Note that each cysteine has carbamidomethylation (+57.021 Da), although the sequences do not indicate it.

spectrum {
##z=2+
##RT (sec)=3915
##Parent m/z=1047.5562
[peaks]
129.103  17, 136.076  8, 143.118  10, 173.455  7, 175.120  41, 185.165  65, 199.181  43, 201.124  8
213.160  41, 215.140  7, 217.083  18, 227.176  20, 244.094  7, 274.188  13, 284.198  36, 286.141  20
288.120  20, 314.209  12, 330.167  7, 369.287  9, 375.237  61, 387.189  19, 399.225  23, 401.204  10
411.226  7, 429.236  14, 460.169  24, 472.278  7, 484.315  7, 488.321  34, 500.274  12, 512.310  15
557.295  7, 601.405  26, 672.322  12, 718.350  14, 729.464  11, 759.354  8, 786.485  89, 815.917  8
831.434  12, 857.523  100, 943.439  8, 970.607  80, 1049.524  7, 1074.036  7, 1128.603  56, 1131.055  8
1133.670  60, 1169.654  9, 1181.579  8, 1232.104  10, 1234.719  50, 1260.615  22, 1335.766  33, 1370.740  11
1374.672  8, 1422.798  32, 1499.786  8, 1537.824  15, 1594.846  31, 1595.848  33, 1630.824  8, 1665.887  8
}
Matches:
* VITDAGDSTTYLAGQIITVR | 0.99
PTMs: none | Share of listed intensity explained: 73% | Bonds covered: 18 of 19 | Precursor neutral mass: 2093.098 Da | Residues whose order the peaks leave open: V1-I2
Matched peaks:
* 857.523 = y8
* 786.485 = y7
* 970.607 = y9
* 185.165 = a2
* 375.237 = y3
* 1133.670 = y10
* 1234.719 = y11
* 199.181 = internal II-CO
* 175.120 = y1
* 213.160 = b2
* 488.321 = y4
* 1335.766 = y12
* 1595.848 = y15 13C
* 1422.798 = y13
* 1594.846 = y15
* 601.405 = y5
* 227.176 = internal II
* 288.120 = internal TDA
* 217.083 = internal TD
* 1537.824 = y14
* 429.236 = b4
* 274.188 = y2
* 314.209 = b3
* 672.322 = b7
* 500.274 = b5
* 729.464 = y6
* 401.204 = internal ITDA
* 1665.887 = y16
* 201.124 = internal TV
* 136.076 = immonium Y
* 759.354 = b8
* 943.439 = b10-H2O
* 557.295 = b6
* 330.167 = internal ITD
* 244.094 = internal DAG
* 472.278 = a5
* 215.140 = internal IT
* 411.226 = b4-H2O

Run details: Proteomic stable isotope probing was used to identify active members of mouse cecal microbiota that assimilate carbon from glucose. Cecal microbiota were incubated anaerobically in deoxygenated M9 medium with 100% U-13C glucose, and proteins were analysed by metaproteomics to measure 13C incorporation. Digestion was done with trypsin. Acquired on Orbitrap Fusion Lumos with HCD.